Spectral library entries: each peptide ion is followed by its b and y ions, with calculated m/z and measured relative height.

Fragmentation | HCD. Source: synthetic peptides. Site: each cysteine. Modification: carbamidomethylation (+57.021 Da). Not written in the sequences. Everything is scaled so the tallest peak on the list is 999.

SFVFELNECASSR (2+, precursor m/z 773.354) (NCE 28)
235.108: 999 b2; 1212.531: 989 y10; 823.336: 896 y7; 936.420: 883 y8
1065.463: 735 y9; 334.176: 573 b3; 580.251: 323 y5; 709.293: 304 y6
349.183: 198 y3; 1311.600: 189 y11; 420.220: 136 y4; 610.287: 125 b5
606.769: 96 y10^2+; 262.151: 93 y2; 175.119: 89 y1; 656.304: 87 y11^2+
481.245: 86 b4; 723.371: 60 b6; 966.457: 45 b8; 468.714: 21 y8^2+

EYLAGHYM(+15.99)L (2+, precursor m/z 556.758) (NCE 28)
707.318: 999 y6; 820.402: 619 y7; 636.281: 572 y5; 293.113: 359 b2
442.201: 129 y3; 410.705: 127 y7^2+; 579.260: 94 y4; 132.102: 68 y1
406.197: 62 b3; 279.137: 39 y2; 354.163: 26 y6^2+; 983.466: 26 y8
981.413: 21 b8; 492.236: 17 y8^2+; 671.315: 16 b6; 834.378: 14 b7
477.234: 7 b4; 491.210: 4 b8^2+

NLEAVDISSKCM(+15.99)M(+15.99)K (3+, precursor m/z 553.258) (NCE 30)
715.820: 999 y12^2+; 651.299: 745 y11^2+; 228.134: 600 b2; 903.373: 540 y7
566.246: 531 y9^2+; 147.113: 390 y1; 615.780: 370 y10^2+; 508.732: 342 y8^2+
357.177: 269 b3; 816.341: 202 y6; 1131.484: 147 y9; 601.214: 121 y4
294.148: 113 y2; 1016.457: 102 y8; 452.190: 67 y7^2+; 1230.553: 48 y10
729.309: 47 y5; 642.309: 47 b6; 441.184: 39 y3

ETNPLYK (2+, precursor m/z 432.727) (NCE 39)
310.176: 999 y2; 147.113: 509 y1; 520.313: 487 y4; 423.260: 184 y3
260.660: 106 y4^2+; 634.356: 43 y5; 231.098: 20 b2; 735.404: 13 y6
345.140: 13 b3